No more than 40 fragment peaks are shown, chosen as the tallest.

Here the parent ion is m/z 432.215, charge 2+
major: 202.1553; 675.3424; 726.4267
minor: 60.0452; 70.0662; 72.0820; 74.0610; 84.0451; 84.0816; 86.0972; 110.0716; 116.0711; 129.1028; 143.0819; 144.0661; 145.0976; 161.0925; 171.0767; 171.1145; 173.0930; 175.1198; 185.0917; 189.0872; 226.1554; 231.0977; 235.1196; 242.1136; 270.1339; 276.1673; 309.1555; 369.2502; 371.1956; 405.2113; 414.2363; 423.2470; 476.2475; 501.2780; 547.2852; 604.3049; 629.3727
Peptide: STAGAAETR - 99%
Chemical formula: C33H58N12O15; Calculated mass: 862.4145 Da; Matched intensity: 30%; Backbone bonds with an ion: 7 of 8; Protein match: Paralemmin-1 (PALM, O75781); Location: 249-257
Fragment assignments: 675.3424 -> y7+, 604.3049 -> y6+, 171.0767 -> b2-H2O+, 74.0610 -> imm. T, 161.0925 -> a2+, 189.0872 -> b2+, 476.2475 -> y4+, 175.1198 -> y1+, 547.2852 -> y5+, 242.1136 -> b3-H2O+, 276.1673 -> y2+, 60.0452 -> a1+, 405.2113 -> y3+, 84.0451 -> imm. E-H2O

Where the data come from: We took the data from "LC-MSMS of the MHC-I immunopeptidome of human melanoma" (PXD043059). This one is from Homo sapiens. Keep in mind that nobody digested this sample with a protease before measuring it. Which instrument? orbitrap.